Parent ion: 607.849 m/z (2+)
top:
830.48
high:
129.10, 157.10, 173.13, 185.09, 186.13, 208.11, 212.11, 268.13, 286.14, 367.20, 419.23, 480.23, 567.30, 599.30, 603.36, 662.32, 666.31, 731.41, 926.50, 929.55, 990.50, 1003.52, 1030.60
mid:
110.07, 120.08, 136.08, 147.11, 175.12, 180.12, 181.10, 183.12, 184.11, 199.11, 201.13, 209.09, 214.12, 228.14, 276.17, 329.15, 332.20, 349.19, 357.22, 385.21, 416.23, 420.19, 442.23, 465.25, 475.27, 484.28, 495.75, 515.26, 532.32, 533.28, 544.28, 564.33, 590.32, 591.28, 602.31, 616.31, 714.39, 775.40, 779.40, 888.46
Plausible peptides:
- SPTVVQALSGQK: high
Modifications: none; Formula: C52H91N15O18; Calculated mass: 1213.6667 Da; Intensity explained: 49%; Bond coverage: 10 of 11
Explained peaks:
129.10 → y1-H2O
147.11 → y1
157.10 → a2
173.13 → TV-CO internal
181.10 → PT-H2O internal
183.12 → TV-H2O internal
185.09 → b2
199.11 → PT internal
201.13 → TV internal
228.14 → VQ internal
268.13 → b3-H2O
286.14 → b3
332.20 → y3
357.22 → a4
367.20 → b4-H2O
385.21 → b4
419.23 → y4
484.28 → b5
532.32 → y5
564.33 → y11++
603.36 → y6
714.39 → y7-NH3
731.41 → y7
830.48 → y8
929.55 → y9
1030.60 → y10
Probable co-eluting peptide: QPPNLWSM[+15.9949]AR [z=2] - y1 175.12, y4 480.23, y5 666.31, y6 779.40, y8 990.50

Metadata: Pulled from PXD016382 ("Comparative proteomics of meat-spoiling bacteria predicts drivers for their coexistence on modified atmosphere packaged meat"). Experimental condition: material: bacterial cells; medium: meat simulation medium; time: exponential growth phase. Digestion: trypsin. The spectra come from Q Exactive HF-X, and fragmentation was by HCD.